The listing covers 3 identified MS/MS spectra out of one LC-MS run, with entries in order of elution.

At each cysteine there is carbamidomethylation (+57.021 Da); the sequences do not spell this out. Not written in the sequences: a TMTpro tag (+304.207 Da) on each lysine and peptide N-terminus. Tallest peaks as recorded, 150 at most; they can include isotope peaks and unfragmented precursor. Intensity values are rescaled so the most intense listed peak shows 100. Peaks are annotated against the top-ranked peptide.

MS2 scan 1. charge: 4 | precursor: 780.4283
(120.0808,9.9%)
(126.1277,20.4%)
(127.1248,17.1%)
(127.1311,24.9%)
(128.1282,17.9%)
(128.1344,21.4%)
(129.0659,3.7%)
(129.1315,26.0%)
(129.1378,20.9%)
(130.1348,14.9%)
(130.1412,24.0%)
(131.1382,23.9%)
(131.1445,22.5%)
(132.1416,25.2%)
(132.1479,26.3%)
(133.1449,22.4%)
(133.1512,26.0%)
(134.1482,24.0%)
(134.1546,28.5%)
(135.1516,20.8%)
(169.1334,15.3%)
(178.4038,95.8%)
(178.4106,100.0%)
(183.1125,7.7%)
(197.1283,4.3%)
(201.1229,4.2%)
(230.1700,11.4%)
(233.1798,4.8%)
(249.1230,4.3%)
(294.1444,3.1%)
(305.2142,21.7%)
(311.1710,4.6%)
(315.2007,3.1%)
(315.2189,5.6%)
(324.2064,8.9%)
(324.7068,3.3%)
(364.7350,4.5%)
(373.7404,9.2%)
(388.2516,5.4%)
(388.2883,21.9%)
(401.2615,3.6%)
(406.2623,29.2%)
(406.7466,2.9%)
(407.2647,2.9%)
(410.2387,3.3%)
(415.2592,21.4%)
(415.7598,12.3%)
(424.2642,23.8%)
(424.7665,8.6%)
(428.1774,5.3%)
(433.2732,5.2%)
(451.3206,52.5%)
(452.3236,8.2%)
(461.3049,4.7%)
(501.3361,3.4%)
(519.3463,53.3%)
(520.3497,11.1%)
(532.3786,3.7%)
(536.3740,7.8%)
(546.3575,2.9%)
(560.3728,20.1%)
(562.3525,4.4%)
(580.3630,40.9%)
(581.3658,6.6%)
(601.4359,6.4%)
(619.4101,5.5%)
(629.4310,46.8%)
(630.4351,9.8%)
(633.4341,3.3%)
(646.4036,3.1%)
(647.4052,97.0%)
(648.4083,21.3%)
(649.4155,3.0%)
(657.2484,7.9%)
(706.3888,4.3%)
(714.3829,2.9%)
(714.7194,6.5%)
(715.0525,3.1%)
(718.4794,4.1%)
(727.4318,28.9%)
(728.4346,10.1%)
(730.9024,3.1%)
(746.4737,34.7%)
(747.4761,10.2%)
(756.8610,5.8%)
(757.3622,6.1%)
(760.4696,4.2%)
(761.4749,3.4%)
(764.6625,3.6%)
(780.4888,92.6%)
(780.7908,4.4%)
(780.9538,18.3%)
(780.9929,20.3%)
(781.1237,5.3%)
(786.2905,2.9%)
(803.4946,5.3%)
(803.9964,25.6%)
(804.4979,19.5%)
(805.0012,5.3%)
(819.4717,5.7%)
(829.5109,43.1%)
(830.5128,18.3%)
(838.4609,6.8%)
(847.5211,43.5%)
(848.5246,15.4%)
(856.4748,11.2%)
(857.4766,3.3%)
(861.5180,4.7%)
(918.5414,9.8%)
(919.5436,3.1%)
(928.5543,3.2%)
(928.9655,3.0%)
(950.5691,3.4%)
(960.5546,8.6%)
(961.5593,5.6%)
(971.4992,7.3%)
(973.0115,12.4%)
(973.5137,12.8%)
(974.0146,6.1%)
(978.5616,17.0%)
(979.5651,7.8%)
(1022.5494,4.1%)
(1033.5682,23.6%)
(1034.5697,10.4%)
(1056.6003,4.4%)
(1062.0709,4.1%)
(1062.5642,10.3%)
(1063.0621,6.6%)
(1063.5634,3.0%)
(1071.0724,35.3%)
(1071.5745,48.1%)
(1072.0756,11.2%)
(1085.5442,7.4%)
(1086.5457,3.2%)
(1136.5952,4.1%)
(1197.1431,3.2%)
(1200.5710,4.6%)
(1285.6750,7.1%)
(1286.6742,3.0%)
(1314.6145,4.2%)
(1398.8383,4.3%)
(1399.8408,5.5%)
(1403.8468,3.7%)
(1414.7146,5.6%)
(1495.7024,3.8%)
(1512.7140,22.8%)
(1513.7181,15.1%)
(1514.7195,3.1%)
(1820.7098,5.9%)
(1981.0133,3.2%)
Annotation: 647.4052 b3; 519.3463 b2; 451.3206 y1; 1071.5745 y13++ isotope; 629.4310 internal-PVK; 847.5211 b5; 829.5109 b5-H2O; 580.3630 y2; 1071.0724 y13++; 746.4737 b4; 406.2623 b1; 727.4318 y3; 134.1546 tag reporter; 132.1479 tag reporter; 129.1315 tag reporter; 133.1512 tag reporter; 803.9964 b9++; 132.1416 tag reporter; 127.1311 tag reporter; 130.1412 tag reporter; 134.1482 tag reporter; 131.1382 tag reporter; 1512.7140 y10; 131.1445 tag reporter; 133.1449 tag reporter; 305.2142 cleaved tag; 128.1344 tag reporter; 648.4083 b3 isotope; 129.1378 tag reporter; 135.1516 tag reporter; 126.1277 tag reporter; 804.4979 b9++ isotope; 830.5128 b5-H2O isotope; 128.1282 tag reporter; 127.1248 tag reporter; 978.5616 b6; 848.5246 b5 isotope; 169.1334 internal-PV-CO; 1513.7181 y10 isotope; 130.1348 tag reporter; 973.5137 y11++ isotope; 973.0115 y11++; 856.4748 y4; 1072.0756 y13++ 2nd isotope; 520.3497 b2 isotope; 1062.5642 y13-NH3++; 747.4761 b4 isotope; 728.4346 y3 isotope; 120.0808 immonium F; 630.4351 internal-PVK isotope; 960.5546 b6-H2O; 452.3236 y1 isotope; 657.2484 internal-PTNDND; 979.5651 b6 isotope; 183.1125 internal-VT-H2O; 1085.5442 y6; 971.4992 y5; 838.4609 y4-H2O; 581.3658 y2 isotope; 1063.0621 y13-NH3++ isotope; 714.7194 y13+++ isotope; 974.0146 y11++ 2nd isotope; 757.3622 y10++ isotope; 756.8610 y10++; 961.5593 b6-H2O isotope; 619.4101 a3; 428.1774 internal-PTND; 805.0012 b9++ 2nd isotope; 1200.5710 y7; 562.3525 y2-H2O; 197.1283 internal-PV; 1314.6145 y8; 201.1229 internal-VT; 760.4696 internal-MPVK; 718.4794 a4; 1136.5952 y14++; 1022.5494 y12++; 1062.0709 y13-H2O++; 532.3786 internal-VK; 501.3361 b2-H2O; 950.5691 a6; 761.4749 internal-MPVK isotope; 857.4766 y4 isotope; 1086.5457 y6 isotope; 1514.7195 y10 2nd isotope; 715.0525 y13+++ 2nd isotope; 1063.5634 y13-NH3++ 2nd isotope; 649.4155 b3 2nd isotope; 714.3829 y13+++; 407.2647 b1 isotope
Ranking:
- TLQVTMPVKPTNDNDEFEK [confident]
Share of listed intensity explained: 68%; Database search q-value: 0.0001; Neutral mass: 3117.684 Da; Residues the ladder does not order: P10-T11

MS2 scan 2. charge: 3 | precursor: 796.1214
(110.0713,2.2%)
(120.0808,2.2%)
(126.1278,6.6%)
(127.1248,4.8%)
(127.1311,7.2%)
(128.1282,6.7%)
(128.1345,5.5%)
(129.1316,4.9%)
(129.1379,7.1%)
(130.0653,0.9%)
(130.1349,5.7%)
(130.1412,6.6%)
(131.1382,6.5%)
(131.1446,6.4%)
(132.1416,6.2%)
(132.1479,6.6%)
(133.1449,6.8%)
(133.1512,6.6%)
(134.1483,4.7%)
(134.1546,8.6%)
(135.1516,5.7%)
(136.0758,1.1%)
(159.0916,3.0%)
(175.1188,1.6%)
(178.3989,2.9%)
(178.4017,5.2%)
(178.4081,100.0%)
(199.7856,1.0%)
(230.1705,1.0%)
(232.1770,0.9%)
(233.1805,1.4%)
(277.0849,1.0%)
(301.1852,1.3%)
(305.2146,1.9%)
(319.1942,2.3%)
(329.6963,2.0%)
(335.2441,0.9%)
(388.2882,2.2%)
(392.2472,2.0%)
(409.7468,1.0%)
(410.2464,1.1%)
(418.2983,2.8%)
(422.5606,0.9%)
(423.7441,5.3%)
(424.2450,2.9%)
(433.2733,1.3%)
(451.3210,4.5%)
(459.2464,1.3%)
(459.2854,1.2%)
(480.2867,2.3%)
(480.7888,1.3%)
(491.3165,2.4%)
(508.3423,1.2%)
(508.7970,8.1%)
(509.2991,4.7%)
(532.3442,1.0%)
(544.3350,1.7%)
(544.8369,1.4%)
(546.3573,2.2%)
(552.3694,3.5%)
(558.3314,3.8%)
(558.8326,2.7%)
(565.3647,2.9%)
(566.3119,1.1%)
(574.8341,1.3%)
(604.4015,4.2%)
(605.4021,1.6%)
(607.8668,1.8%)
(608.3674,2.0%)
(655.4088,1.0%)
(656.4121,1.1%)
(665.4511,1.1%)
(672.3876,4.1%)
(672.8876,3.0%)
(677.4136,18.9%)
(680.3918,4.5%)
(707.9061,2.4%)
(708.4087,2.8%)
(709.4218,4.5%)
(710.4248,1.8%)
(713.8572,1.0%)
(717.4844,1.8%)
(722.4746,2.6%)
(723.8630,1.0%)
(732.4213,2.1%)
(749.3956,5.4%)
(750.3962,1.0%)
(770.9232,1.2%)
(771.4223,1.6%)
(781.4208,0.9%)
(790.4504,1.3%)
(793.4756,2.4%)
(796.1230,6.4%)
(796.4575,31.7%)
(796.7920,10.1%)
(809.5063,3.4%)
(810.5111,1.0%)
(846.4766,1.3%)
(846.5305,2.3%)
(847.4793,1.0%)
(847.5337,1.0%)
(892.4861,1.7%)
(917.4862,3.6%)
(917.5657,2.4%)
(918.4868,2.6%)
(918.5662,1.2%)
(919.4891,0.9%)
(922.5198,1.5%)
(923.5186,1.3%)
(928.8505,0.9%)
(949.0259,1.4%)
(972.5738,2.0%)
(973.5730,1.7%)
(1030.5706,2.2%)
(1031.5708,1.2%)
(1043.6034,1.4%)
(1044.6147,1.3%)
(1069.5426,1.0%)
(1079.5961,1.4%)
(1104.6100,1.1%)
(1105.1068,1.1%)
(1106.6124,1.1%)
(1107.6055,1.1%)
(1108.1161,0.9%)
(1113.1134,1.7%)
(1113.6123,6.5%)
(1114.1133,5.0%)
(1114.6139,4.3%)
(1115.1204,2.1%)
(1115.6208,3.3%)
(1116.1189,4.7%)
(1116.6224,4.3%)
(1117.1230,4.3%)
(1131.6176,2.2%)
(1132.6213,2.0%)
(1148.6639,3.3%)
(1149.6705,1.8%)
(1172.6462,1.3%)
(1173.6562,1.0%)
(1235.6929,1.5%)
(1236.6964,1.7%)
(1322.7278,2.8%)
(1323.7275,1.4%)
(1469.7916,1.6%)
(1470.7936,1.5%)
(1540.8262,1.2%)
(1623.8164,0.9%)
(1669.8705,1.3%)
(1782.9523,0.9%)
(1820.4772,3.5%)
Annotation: 134.1546 tag reporter; 508.7970 b6++; 127.1311 tag reporter; 129.1379 tag reporter; 133.1449 tag reporter; 128.1282 tag reporter; 126.1278 tag reporter; 132.1479 tag reporter; 130.1412 tag reporter; 133.1512 tag reporter; 131.1382 tag reporter; 131.1446 tag reporter; 796.1230 parent+++; 132.1416 tag reporter; 135.1516 tag reporter; 130.1349 tag reporter; 128.1345 tag reporter; 423.7441 b4++; 129.1316 tag reporter; 127.1248 tag reporter; 134.1483 tag reporter; 509.2991 b6++ isotope; 451.3210 y1; 709.4218 b3; 672.3876 b9++; 558.3314 b7++; 552.3694 y2; 809.5063 y5; 672.8876 b9++ isotope; 424.2450 b4++ isotope; 708.4087 b10++ isotope; 558.8326 b7++ isotope; 722.4746 y4; 707.9061 b10++; 480.2867 b5++; 546.3573 b2; 110.0713 immonium H; 972.5738 y6; 608.3674 b8++ isotope; 305.2146 cleaved tag; 710.4248 b3 isotope; 607.8668 b8++; 973.5730 y6 isotope; 1043.6034 y7; 1172.6462 y8; 480.7888 b5++ isotope; 790.4504 parent-NH3+++; 433.2733 b1; 1044.6147 y7 isotope; 846.4766 b4; 136.0758 immonium Y; 665.4511 y3; 1173.6562 y8 isotope; 810.5111 y5 isotope; 847.4793 b4 isotope
Ranking:
- QLYHLGVVEAYSGLTK [probable]
Share of listed intensity explained: 38%; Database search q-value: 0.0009; Neutral mass: 2385.342 Da; Residues the ladder does not order: none
Likely interfering peptide: INCGPALTWM[Oxidation]EIDNK, 3+, precursor 796.09. Ions: 532.3442 b2; 565.3647 y2; 680.3918 y3; 749.3956 b4; 793.4756 y4; 917.4862 b6; 922.5198 y5; 1030.5706 b7; 1131.6176 b8

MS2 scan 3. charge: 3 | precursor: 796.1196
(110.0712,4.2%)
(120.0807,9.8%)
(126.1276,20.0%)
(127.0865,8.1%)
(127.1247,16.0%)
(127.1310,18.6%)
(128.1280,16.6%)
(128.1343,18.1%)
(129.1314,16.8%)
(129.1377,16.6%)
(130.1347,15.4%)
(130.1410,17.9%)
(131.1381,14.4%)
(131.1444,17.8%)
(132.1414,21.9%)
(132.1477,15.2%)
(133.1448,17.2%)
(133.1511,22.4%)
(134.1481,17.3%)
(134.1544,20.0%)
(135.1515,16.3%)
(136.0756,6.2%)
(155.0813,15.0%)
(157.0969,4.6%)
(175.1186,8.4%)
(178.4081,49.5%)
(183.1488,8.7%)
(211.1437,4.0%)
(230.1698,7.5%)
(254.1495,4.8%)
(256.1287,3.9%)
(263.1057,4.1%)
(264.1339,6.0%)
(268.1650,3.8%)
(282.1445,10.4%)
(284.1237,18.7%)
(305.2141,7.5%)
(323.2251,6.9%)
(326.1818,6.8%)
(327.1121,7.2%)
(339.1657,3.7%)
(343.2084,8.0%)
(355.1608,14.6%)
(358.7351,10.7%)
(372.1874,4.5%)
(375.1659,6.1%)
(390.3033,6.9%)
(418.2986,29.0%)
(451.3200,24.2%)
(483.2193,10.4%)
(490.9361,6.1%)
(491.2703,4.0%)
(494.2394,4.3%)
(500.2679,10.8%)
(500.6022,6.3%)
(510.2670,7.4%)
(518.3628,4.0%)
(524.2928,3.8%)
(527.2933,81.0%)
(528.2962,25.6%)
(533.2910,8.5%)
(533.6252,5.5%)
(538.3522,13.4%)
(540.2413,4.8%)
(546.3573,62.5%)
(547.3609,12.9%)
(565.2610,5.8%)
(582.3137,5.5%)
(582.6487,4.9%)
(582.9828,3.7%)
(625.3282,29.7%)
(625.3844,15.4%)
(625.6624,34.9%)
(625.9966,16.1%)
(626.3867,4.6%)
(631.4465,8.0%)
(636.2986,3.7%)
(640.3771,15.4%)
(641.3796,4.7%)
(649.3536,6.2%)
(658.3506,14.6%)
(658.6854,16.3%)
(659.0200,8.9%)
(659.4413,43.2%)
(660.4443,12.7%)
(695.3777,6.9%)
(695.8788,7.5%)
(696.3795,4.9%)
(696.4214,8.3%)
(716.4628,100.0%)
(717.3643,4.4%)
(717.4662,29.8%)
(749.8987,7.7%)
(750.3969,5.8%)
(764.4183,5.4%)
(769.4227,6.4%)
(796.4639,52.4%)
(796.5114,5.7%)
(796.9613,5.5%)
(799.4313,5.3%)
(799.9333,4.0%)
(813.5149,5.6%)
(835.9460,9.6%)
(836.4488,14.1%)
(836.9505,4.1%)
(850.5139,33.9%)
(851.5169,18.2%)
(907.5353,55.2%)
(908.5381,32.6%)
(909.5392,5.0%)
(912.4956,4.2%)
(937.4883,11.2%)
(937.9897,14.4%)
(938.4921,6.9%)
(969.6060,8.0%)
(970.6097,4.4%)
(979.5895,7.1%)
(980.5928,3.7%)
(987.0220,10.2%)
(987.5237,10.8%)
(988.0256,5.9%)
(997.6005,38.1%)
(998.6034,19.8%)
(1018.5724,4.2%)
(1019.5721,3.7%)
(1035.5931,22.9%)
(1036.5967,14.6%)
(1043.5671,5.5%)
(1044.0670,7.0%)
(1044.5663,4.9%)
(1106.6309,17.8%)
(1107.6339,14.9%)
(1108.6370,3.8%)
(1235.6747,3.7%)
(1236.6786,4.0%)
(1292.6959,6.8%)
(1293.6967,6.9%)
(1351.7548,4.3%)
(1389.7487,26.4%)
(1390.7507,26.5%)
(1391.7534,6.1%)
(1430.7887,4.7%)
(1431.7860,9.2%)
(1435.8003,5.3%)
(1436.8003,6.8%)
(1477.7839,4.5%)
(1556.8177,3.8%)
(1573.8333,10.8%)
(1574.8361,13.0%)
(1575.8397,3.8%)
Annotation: 716.4628 b4; 527.2933 y5; 546.3573 b2; 907.5353 y9; 659.4413 b3; 997.6005 b7; 850.5139 y8; 908.5381 y9 isotope; 717.4662 b4 isotope; 418.2986 b1; 1390.7507 y14 isotope; 1389.7487 y14; 528.2962 y5 isotope; 1035.5931 y10; 133.1511 tag reporter; 132.1414 tag reporter; 126.1276 tag reporter; 134.1544 tag reporter; 998.6034 b7 isotope; 284.1237 internal-PGE; 127.1310 tag reporter; 851.5169 y8 isotope; 128.1343 tag reporter; 130.1410 tag reporter; 131.1444 tag reporter; 1106.6309 y11; 134.1481 tag reporter; 133.1448 tag reporter; 129.1314 tag reporter; 128.1280 tag reporter; 129.1377 tag reporter; 135.1515 tag reporter; 127.1247 tag reporter; 640.3771 y6; 130.1347 tag reporter; 132.1477 tag reporter; 155.0813 internal-GP; 1107.6339 y11 isotope; 355.1608 internal-PGEA; 1036.5967 y10 isotope; 131.1381 tag reporter; 836.4488 y17++ isotope; 1574.8361 y16 isotope; 547.3609 b2 isotope; 660.4443 b3 isotope; 1573.8333 y16; 483.2193 internal-PGEAQ; 282.1445 internal-PPS; 835.9460 y17++; 183.1488 internal-PL-CO; 175.1186 y1; 127.0865 internal-GP-CO; 969.6060 a7; 343.2084 y3; 631.4465 a3; 305.2141 cleaved tag; 695.8788 y14++ isotope; 510.2670 y5-NH3; 979.5895 b7-H2O; 695.3777 y14++; 1293.6967 y13 isotope; 390.3033 a1; 1292.6959 y13; 326.1818 y3-NH3; 1391.7534 y14 2nd isotope; 264.1339 internal-PPS-H2O; 565.2610 internal-PPSPGE; 813.5149 b5; 909.5392 y9 2nd isotope; 696.3795 y14++ 2nd isotope; 540.2413 internal-PGEAQG; 641.3796 y6 isotope; 970.6097 a7 isotope; 1351.7548 b11; 1018.5724 y10-NH3; 836.9505 y17++ 2nd isotope; 211.1437 internal-PL; 1236.6786 y12 isotope; 518.3628 a2; 256.1287 internal-SPA; 1556.8177 y16-NH3; 1108.6370 y11 2nd isotope; 268.1650 internal-IGP; 1575.8397 y16 2nd isotope; 1019.5721 y10-NH3 isotope; 980.5928 b7-H2O isotope; 339.1657 internal-GPPS; 1235.6747 y12
Ranking:
- LQIGPPSPGEAQGPLLPSPAR [confident]
Share of listed intensity explained: 70%; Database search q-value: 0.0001; Neutral mass: 2385.337 Da; Residues the ladder does not order: P6-S7, P14-L15, P17-S18, P19-A20

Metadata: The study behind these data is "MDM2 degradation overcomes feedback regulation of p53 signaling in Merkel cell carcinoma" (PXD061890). Species: Homo sapiens. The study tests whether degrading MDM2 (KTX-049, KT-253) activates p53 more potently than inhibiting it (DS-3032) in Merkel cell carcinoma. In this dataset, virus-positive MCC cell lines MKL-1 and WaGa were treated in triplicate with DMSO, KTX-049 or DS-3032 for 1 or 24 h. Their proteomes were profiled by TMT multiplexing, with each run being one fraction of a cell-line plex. Cleaved with trypsin. The instrument in this experiment was Orbitrap Fusion Lumos; ions were fragmented by HCD.